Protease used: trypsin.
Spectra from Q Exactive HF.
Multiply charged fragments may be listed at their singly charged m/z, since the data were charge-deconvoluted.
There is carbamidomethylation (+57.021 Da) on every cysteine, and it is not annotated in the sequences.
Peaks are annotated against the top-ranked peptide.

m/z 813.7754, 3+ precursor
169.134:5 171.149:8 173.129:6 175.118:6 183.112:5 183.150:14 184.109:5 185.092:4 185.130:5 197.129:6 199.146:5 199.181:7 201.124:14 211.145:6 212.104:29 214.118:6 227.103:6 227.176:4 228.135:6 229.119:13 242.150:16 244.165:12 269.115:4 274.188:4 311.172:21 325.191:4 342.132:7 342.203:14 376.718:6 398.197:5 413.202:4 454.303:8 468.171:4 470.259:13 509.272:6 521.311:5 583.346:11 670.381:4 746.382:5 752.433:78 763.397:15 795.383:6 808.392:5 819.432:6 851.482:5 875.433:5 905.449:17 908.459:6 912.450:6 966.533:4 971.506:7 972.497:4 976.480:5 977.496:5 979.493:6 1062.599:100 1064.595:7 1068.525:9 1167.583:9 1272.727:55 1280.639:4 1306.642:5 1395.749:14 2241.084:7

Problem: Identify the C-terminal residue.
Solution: Lysine [K].

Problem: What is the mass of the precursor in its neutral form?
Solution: 2438.304 Da, which is the difference m/z − 1.00728 multiplied by 3.

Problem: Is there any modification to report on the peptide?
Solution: None.

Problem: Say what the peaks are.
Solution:
- y2 +PK, 244.17
- y4 +PL, 454.30
- y7 +PSN, 752.43
- y7^2, 376.72
- y10 +PNV, 1062.60
- y12 +PL, 1272.73
- b2 +DL, 229.12
- b3 +L, 342.20
- b4 +Q, 470.26
- b5 +I, 583.35
- b6 +S, 670.38
- b10, 1068.53
- b11 +V, 1167.58
- a2, 201.12
- internal-VP-28, 169.13
- internal-PL-28, 183.15
- internal-PN-28, 184.11
- internal-PS, 185.09
- internal-VP, 197.13
- internal-LL-28, 199.18
- internal-PL, 211.15
- internal-PN, 212.10
- internal-NV, 214.12
- internal-PE, 227.10
- internal-LL, 227.18
- internal-LQ, 242.15
- internal-PNV, 311.17
- internal-LPN, 325.19
- internal-PED, 342.13
- internal-PSNPL, 509.27
- internal-PLPNV, 521.31

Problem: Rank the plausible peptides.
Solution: DLLQISGPEDVPLPNVPSNPLPK
Estimated probability: 99%

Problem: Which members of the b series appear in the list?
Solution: b2, b3, b4, b5, b6, b10 and b11.